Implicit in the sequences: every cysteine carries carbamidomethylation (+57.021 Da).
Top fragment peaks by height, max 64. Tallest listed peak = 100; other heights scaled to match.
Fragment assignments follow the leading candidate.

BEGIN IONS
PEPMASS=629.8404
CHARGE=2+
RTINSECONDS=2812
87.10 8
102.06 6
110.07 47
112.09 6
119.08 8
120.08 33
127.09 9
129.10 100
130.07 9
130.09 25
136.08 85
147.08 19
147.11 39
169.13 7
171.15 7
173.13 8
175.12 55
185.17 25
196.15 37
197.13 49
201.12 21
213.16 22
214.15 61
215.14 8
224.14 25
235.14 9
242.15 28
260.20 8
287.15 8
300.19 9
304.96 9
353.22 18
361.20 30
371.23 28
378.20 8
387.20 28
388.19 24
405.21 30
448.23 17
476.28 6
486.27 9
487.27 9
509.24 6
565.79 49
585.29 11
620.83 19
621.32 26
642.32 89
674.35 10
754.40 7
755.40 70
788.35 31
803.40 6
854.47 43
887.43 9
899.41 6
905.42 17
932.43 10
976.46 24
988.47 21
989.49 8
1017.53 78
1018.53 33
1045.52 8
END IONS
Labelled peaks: y1 +R at 175.12; y4 +AAM at 448.23; y5 +H at 585.29; y6 +G at 642.32; y7 +L at 755.40; y7²⁺ at 378.20; y8 +V at 854.47; y9 +Y at 1017.53; b2 +QL at 242.15; b3 +Y at 405.21; b2-H2O at 224.14; b3-H2O at 387.20; b3-NH3 at 388.19; b4-H2O at 486.27; a2 at 214.15; prec-H2O²⁺ at 620.83; prec-NH3²⁺ at 621.32; int VL-CO at 185.17; int VL at 213.16; imm H at 110.07; imm R-NH3 at 112.09; imm Y at 136.08
Best match: QLYVLGHAAMR (very high)
Elemental formula: C56H91N17O14S
Theoretical neutral mass: 1257.6652 Da
Share of listed intensity explained: 51%
Backbone bonds with an ion: 7 of 10
From protein: E1 ubiquitin-activating enzyme (DPMN_121144, A0A9D4JP70)
Protein positions: 51-61
Taxon: Dreissena polymorpha
Observed mass: 1257.666 Da
Order not fixed by the main ion series: Q1-L2, A8-M10

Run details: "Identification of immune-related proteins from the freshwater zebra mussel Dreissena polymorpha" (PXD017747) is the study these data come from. Sampled organism(s): Dreissena polymorpha. The peptides result from digestion with trypsin. Measurements were performed with Q Exactive HF as the instrument.